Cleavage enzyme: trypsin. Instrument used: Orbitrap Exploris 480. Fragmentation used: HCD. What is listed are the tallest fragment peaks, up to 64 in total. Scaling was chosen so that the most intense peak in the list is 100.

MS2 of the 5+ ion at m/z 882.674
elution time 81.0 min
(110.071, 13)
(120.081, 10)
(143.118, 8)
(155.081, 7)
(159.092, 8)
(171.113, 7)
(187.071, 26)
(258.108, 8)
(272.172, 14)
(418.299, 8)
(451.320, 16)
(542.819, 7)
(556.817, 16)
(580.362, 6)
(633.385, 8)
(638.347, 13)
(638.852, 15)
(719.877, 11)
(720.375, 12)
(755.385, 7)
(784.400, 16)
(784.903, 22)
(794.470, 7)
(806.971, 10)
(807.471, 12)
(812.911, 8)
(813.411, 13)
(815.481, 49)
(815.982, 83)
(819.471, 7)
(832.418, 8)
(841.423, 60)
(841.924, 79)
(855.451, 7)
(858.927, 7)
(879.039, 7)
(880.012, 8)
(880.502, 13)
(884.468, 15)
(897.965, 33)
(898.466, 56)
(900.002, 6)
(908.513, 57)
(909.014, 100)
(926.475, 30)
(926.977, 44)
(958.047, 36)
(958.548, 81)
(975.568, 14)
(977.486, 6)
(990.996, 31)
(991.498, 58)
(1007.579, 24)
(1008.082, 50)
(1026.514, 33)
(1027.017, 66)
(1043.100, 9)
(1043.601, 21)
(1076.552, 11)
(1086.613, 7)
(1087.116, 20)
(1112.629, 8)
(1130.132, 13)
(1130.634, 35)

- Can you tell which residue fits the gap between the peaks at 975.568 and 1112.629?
  gap=137.061; residue=histidine (H); residue mass=137.059

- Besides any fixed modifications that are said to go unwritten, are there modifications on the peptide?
  Yes. On the peptide: a TMTpro tag on the N-terminus.

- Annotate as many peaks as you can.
  y17^2 13C = 909.014; y15^2 13C = 815.982; y18^2 13C = 958.548; b12^2 13C = 841.924; b16^2 13C = 1027.017; b12^2 = 841.423; b15^2 13C = 991.498; y17^2 = 908.513; b13^2 13C = 898.466; y19^2 13C = 1008.082; y15^2 = 815.481; b14^2 13C = 926.977; y18^2 = 958.047; y22^2 13C = 1130.634; b13^2 = 897.965; b16^2 = 1026.514; b15^2 = 990.996; b14^2 = 926.475; y19^2 = 1007.579; b10^2 13C = 784.903; b7^2 = 556.817; b10^2 = 784.400; b8^2 13C = 638.852; y2 = 272.172; b6 = 975.568; y22^2 = 1130.132; b11^2 13C = 813.411; b8^2 = 638.347; imm. H = 110.071; y15-NH3^2 13C = 807.471; b9^2 13C = 720.375; b9^2 = 719.877; y15-NH3^2 = 806.971; y20^2 = 1043.100; b12-H2O^2 = 832.418; b7 = 1112.629; b1 = 418.299; internal GEA = 258.108; b11^2 = 812.911; y21^2 = 1086.613; y7-NH3 = 794.470; y17-NH3^2 = 900.002

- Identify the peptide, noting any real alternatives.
  * [TMTpro]-ILTVEDHYYEGGIGEAVSSAVVGEPGITVTHLAVNRVPR	0.99

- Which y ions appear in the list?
  y2, y15, y17, y18, y19, y20, y21 and y22.

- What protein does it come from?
  Transketolase (TKT, P29401), residues 556 to 594.

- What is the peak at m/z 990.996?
  The ion observed at m/z 990.996 is b15^2. It represents the first 15 residues (ILTVEDHYYEGGIGE), charge 2+.

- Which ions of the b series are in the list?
  b1, b6, b7, b8, b9, b10, b11, b12, b13, b14, b15 and b16.